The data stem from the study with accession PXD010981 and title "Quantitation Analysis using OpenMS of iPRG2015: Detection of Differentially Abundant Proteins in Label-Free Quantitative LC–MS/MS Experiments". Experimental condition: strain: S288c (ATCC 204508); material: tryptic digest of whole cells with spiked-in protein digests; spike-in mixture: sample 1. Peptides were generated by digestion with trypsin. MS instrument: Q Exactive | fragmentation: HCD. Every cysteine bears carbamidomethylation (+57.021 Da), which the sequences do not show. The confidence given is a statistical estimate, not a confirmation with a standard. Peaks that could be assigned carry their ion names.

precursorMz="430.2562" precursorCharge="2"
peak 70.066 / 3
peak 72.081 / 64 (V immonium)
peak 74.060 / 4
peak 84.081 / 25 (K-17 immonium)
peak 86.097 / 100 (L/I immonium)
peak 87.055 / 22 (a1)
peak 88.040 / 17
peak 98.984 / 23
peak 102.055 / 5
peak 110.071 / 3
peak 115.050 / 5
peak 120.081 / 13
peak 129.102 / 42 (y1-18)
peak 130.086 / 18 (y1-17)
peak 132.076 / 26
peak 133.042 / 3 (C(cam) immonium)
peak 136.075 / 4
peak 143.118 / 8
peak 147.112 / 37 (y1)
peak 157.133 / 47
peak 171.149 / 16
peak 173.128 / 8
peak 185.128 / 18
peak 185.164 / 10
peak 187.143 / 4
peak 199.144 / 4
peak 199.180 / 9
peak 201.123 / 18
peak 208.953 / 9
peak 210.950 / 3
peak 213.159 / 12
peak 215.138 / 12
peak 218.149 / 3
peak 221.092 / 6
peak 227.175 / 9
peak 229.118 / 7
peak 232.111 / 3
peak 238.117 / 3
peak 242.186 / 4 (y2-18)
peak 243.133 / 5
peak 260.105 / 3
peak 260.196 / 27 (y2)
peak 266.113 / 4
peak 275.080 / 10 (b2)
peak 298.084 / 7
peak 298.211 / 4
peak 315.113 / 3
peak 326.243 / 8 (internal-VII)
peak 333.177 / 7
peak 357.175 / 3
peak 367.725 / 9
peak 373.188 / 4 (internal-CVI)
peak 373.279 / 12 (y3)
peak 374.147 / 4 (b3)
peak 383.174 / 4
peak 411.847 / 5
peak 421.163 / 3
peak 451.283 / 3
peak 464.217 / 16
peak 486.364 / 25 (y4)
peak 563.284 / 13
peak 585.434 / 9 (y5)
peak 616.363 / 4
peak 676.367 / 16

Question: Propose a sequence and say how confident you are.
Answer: NCVIILK
Certainty: 0.99

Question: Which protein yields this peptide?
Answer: Transcription initiation factor IIF subunit alpha (TFG1, P41895), residues 615 to 621.

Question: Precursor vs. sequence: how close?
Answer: Taking 430.2571 as the calculated m/z, the error equals -2.2 ppm.